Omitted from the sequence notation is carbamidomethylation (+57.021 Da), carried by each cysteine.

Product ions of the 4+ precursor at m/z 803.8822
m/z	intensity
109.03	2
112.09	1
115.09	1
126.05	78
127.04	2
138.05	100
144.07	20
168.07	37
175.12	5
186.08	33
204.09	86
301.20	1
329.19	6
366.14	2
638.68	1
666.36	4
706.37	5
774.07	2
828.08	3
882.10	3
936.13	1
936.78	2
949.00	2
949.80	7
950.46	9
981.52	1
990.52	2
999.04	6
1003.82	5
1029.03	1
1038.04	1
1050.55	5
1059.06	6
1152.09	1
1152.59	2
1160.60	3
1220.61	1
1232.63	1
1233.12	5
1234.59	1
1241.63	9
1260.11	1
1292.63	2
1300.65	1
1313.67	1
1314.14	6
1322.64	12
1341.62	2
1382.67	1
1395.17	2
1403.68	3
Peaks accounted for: none made
Rank 1: unidentified

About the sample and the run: Derived from Mus musculus. Digestion protease: trypsin. Fragmentation: HCD; instrument: Q Exactive HF.